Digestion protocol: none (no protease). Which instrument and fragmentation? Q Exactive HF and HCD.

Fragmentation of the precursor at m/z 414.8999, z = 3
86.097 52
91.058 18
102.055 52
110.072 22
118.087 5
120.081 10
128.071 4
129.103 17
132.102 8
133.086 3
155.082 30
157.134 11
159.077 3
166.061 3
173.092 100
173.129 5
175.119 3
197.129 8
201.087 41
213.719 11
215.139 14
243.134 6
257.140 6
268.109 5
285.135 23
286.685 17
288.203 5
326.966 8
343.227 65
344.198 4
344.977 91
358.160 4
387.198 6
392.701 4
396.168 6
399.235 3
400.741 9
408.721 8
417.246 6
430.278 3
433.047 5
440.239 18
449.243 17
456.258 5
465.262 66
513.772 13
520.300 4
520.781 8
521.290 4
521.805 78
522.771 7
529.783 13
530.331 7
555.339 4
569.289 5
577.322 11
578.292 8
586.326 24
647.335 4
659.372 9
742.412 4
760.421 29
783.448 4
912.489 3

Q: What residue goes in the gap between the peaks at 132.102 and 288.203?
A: Difference 156.101, in line with arginine (R) (residue mass 156.101).

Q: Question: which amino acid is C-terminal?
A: Leucine or isoleucine (L/I)

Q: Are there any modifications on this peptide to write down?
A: None.

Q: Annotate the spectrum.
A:
y1 132.102
y2 288.203
y4++ 286.685
y5++ 343.227
y6++ 400.741
y7++ 465.262
y8++ 521.805
y9++ 586.326
b2 201.087
y3-NH3 399.235
y4-NH3 555.339
y6-NH3 783.448
y7-NH3 912.489
y7-H2O++ 456.258
y9-H2O++ 577.322
a2 173.092
int. EL-CO 215.139
int. EL 243.134
int. LED 358.160
Imm-L/I 86.097
Imm-E 102.055

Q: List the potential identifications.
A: AELEDLRQRL
Conf.: secure
Apparently also in the isolation window: AEFHTELERL [z=3] - y3 417.246, y4 530.331, y5 659.372, y6 760.421